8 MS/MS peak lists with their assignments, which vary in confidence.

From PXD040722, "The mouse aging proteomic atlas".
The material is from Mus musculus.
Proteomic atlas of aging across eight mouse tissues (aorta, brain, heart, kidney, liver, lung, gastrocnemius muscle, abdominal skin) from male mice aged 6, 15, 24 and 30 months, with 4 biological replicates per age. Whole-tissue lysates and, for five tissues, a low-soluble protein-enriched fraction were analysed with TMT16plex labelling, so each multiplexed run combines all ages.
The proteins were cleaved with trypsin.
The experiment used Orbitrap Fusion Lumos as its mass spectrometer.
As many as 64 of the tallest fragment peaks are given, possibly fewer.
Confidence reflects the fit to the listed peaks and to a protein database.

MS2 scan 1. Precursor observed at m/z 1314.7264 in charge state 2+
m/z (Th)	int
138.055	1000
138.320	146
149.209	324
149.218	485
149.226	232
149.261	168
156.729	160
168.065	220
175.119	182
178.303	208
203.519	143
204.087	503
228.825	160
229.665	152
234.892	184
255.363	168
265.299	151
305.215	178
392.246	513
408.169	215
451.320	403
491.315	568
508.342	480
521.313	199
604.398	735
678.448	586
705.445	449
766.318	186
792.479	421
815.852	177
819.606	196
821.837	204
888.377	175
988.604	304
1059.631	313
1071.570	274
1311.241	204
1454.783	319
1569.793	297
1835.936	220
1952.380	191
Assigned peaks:
305.215  tag ion
392.246  b1
451.320  y1
491.315  b2
508.342  y2
604.398  b3
678.448  y4
705.445  b4
792.479  b5
988.604  b7
1059.631  b8
1071.570  y7
1454.783  y11
1569.793  y12
Putative IDs: {"[TMTpro]-SVLTSPVAN[Deamidated]GVNLDYDGLGK[TMTpro]": "good, 90%"}

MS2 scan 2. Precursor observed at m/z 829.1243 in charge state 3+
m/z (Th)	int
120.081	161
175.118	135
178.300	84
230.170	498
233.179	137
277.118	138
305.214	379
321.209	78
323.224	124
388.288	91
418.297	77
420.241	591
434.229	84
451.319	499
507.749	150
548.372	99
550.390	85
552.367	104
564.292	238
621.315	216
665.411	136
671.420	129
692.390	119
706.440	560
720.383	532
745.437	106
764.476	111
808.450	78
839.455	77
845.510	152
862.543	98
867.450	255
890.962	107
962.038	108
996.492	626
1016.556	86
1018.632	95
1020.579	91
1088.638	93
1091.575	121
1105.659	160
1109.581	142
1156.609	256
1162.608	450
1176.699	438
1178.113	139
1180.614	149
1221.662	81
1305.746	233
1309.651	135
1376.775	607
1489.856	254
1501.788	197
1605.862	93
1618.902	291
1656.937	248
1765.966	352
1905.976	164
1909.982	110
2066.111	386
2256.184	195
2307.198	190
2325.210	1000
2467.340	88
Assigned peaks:
120.081  immonium F
277.118  FE internal
305.214  tag ion
420.241  b1
451.319  y1
552.367  y2
564.292  b3
621.315  b4
692.390  a5
706.440  y4
720.383  b5
745.437  y12^2
839.455  a6
845.510  y5-17
862.543  y5
867.450  b6
996.492  b7
1018.632  y7
1088.638  y8-17
1091.575  b8-18
1105.659  y8
1109.581  b8
1162.608  b9-18
1176.699  y9
1180.614  b9
1305.746  y10
1309.651  b10
1376.775  y11
1489.856  y12
1618.902  y13
1765.966  y14
2066.111  y18
Putative IDs: {"[TMTpro]-DGSGVFEIAEASGVRPGTK[TMTpro]": "firm, 99%"}

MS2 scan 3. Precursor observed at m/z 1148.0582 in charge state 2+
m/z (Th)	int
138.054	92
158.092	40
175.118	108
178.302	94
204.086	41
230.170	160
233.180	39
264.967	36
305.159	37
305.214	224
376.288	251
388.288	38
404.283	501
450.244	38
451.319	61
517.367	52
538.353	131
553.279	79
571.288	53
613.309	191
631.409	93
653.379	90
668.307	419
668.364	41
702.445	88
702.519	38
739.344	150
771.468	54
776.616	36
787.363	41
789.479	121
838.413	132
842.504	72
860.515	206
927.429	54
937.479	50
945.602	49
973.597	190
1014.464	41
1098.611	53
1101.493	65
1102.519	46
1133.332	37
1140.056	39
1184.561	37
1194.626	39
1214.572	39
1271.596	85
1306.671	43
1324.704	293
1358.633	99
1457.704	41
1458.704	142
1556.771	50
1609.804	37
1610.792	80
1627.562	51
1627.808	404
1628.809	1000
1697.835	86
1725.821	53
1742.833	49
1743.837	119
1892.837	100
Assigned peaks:
158.092  y1-17
175.118  y1
305.159  y2-17
305.214  tag ion
376.288  a1
404.283  b1
450.244  y3
553.279  b2
613.309  y4
668.307  b3
739.344  b4
838.413  b5
927.429  y7
937.479  b6
1014.464  y8
1101.493  y9
1194.626  b9
1214.572  y10
1271.596  y11
1358.633  y12
1457.704  y13
1556.771  y14
1609.804  y15-18
1610.792  y15-17
1627.808  y15
1725.821  y16-17
1742.833  y16
Putative IDs: {"[+304.2071]-VC[+45.9877]N[+0.9840]AVVSGLSSGQEYQFR": "good, 90%"}

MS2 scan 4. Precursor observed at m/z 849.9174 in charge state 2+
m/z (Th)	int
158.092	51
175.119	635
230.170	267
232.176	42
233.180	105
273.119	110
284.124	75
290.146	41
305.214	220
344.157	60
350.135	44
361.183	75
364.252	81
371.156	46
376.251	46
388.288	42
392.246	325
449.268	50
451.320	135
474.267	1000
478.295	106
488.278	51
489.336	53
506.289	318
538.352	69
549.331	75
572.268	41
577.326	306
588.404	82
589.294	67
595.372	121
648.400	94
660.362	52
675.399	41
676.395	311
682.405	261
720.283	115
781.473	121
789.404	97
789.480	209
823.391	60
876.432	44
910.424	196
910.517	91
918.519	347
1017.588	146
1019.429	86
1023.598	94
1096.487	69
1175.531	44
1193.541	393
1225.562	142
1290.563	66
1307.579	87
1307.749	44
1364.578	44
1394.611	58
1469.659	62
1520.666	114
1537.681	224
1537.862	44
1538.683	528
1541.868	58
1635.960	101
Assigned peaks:
158.092  y1-17
175.119  y1
273.119  y2-17
284.124  PGE internal
290.146  y2
305.214  tag ion
344.157  y3-17
350.135  SFD internal
361.183  y3
364.252  a1
371.156  PGES internal
392.246  b1
474.267  y4
478.295  a2
488.278  b2-18
506.289  b2
572.268  y5-17
589.294  y5
660.362  b4
789.404  b5
823.391  y7
876.432  b6
910.424  y8
1096.487  y10
1175.531  y11-18
1193.541  y11
1225.562  b9
1290.563  y12-17
1307.579  y12
Putative IDs: {"[TMTpro]-SNPGESSFDLADR": "firm, 99%"}

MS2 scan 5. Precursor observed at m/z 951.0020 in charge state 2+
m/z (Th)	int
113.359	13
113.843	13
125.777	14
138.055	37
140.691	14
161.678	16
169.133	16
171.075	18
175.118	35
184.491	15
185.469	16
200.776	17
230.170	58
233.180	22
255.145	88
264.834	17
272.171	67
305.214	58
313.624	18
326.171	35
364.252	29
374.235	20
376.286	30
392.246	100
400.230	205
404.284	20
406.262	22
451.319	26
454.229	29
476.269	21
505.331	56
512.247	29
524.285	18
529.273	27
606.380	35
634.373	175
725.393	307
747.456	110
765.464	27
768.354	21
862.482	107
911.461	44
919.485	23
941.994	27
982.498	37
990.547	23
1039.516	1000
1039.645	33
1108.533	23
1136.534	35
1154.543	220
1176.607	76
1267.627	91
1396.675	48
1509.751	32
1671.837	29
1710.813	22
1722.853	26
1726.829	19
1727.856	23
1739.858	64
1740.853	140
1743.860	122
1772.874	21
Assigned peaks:
175.118  y1
255.145  y2-17
272.171  y2
305.214  tag ion
326.171  EPV internal
364.252  a1
392.246  b1
400.230  y4
454.229  PVEGA internal
505.331  b2
512.247  y5-17
529.273  y5
606.380  a3
634.373  b3
725.393  y7
747.456  b4
862.482  b5
911.461  y9
941.994  parent-18^2
982.498  y10
990.547  b7
1039.516  y11
1136.534  y12-18
1154.543  y12
1176.607  b9
1267.627  y13
1396.675  y14
1509.751  y15
Putative IDs: {"[TMTpro]-SLELN[Deamidated]GAGEPVEGAPR": "firm, 99%"}

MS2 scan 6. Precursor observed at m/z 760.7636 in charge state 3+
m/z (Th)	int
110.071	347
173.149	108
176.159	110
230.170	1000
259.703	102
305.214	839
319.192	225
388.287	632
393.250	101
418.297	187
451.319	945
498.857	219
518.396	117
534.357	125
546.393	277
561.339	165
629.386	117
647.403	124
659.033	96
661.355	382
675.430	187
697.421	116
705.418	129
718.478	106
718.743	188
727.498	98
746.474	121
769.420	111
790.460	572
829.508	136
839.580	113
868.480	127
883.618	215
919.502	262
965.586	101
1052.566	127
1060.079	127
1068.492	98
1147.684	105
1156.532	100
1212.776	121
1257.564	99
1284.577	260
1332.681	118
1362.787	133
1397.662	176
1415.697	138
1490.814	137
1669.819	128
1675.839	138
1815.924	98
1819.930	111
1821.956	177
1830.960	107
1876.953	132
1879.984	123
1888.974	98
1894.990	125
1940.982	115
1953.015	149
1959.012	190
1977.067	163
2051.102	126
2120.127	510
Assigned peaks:
305.214  tag ion
451.319  y1
498.857  y3^2
518.396  a2
546.393  b2
675.430  b3
790.460  b4
883.618  y2
919.502  b5
1068.492  b6
1212.776  y5
1284.577  b8
1397.662  b9
1490.814  y7
1830.960  y10-17
Putative IDs: {"K[+304.2071]LEDEC[+45.9877]SELK[+304.2071]K[+304.2071]": "good, 85%"}

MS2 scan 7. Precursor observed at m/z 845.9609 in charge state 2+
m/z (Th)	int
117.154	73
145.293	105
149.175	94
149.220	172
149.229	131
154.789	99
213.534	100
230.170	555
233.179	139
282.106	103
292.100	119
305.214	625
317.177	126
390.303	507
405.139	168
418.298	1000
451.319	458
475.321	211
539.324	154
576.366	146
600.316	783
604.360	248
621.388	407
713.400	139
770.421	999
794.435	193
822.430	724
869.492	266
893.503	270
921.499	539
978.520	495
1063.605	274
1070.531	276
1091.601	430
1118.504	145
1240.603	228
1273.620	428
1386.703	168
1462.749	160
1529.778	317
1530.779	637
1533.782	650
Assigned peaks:
305.214  tag ion
390.303  a1
405.139  GEW[+31.9898] internal
418.298  b1
451.319  y1
475.321  b2
576.366  a3
600.316  y2
604.360  b3
713.400  y3
770.421  y4
794.435  a4
822.430  b4
869.492  y5
893.503  a5
921.499  b5
978.520  b6
1063.605  a7
1070.531  y6-17
1091.601  b7
1240.603  b8
1273.620  y8
Putative IDs: {"[+304.2071]-LGEW[+31.9898]VGLC[+45.9877]K[+304.2071]": "tentative, 40%"}

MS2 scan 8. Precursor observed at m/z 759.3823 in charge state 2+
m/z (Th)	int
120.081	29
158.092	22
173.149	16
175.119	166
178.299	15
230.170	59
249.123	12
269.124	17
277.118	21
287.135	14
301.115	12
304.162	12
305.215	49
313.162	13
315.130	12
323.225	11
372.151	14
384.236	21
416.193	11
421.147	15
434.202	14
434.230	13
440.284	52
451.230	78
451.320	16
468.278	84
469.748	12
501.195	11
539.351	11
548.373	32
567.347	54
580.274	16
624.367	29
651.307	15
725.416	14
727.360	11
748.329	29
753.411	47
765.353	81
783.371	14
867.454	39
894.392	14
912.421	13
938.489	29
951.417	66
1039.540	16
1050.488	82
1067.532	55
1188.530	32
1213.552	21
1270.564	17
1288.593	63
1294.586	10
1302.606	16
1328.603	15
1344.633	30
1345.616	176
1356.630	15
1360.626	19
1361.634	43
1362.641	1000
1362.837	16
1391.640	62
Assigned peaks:
120.081  immonium F
158.092  y1-17
175.119  y1
287.135  y2-17
301.115  GEN internal
304.162  y2
305.215  tag ion
315.130  ENA internal
372.151  GENA internal
434.202  y3-17
440.284  a1
451.230  y3
468.278  b1
539.351  a2
567.347  b2
580.274  y4
624.367  b3
651.307  y5
725.416  a4
748.329  y6-17
753.411  b4
765.353  y6
867.454  b5
894.392  y7
938.489  b6
951.417  y8
1039.540  a7
1050.488  y9
1067.532  b7
Putative IDs: {"[TMTpro]-YVGENAEFER": "firm, 99%"}